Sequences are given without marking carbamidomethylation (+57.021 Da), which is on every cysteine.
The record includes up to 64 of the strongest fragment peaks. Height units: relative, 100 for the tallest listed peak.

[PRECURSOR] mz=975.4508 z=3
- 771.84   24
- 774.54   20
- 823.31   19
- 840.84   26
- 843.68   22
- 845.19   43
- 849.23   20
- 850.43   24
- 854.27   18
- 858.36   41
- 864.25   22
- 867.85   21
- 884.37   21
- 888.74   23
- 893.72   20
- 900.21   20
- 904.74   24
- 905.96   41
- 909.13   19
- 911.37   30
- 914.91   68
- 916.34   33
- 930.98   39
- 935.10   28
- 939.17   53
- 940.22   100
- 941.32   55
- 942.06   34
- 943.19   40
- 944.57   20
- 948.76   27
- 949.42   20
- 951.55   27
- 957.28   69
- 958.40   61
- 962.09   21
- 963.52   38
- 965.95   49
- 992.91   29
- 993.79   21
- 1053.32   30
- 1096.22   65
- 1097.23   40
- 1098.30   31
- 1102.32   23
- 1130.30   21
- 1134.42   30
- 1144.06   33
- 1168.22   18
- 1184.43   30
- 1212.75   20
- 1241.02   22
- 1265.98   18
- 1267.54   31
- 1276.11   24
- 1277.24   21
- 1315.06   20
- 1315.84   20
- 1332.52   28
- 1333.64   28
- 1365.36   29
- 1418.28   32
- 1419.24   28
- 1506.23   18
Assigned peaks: y8 940.22, y10 +GV 1096.22, y16^2+ 854.27, y22^2+ 1168.22, b11 1102.32, b14 +DSN 1418.28, b17^2+ +PEA 858.36, b18^2+ +L 914.91, b19^2+ +G 943.19, b20^2+ +V 992.91, b25^2+ 1276.11, b26^2+ +L 1332.52, b17-H2O^2+ 849.23, y8 isotope 941.32, y10 isotope 1097.23, b14 isotope 1419.24
Top candidate: LSPFGSHSDSSDSNPEALGVYM[+15.9949]ANALNK
Probability correct: 90%
Mods: oxidation on M22
Elemental formula: C124H190N34O46S
Cleavages seen: 10 of 27
Measured neutral mass: 2923.331 Da
Residues whose order the peaks leave open: L1-S6, H7-S11, S13-N14, P15-A17, Y21-A25, N27-K28

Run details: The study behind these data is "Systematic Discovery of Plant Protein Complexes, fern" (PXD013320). The sample derives from Ceratopteris richardii. Sample details: run type: fraction series; material: frond extract; extract: native extract, size exclusion chromatography. For digestion, trypsin was used. MS/MS acquired on Orbitrap Fusion. MS2 resolution: low (0.5 m/z tolerance).